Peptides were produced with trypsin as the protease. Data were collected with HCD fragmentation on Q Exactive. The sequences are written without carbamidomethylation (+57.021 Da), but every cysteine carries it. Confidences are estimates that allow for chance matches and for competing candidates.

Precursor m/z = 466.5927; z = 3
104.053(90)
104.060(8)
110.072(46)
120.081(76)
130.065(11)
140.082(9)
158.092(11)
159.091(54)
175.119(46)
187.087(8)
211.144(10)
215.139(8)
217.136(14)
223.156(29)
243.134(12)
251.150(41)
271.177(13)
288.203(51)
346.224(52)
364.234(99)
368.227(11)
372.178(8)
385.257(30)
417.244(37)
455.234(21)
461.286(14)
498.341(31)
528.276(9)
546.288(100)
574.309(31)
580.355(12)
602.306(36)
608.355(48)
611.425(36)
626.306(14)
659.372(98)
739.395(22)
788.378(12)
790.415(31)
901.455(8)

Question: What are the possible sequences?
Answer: HIIPFMLEELR (confidence 99%)

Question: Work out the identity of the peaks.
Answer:
- 104.053: immonium M
- 110.072: immonium H
- 120.081: immonium F
- 158.092: y1-NH3
- 175.119: y1
- 211.144: internal IP
- 215.139: internal LE-CO
- 223.156: a2
- 243.134: internal LE
- 251.150: b2
- 271.177: y2-NH3
- 288.203: y2
- 346.224: b3-H2O
- 364.234: b3
- 372.178: internal LEE
- 417.244: y3
- 461.286: b4
- 528.276: y4-H2O
- 546.288: y4
- 574.309: y9++
- 608.355: b5
- 659.372: y5
- 739.395: b6
- 790.415: y6

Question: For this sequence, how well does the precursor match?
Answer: The computed m/z is 466.5918; the error is therefore +1.8 ppm.

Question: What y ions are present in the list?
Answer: y1, y2, y3, y4, y5, y6 and y9.

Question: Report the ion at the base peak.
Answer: That's y4 at m/z 546.288, in other words the last 4 residues (EELR), charge 1+.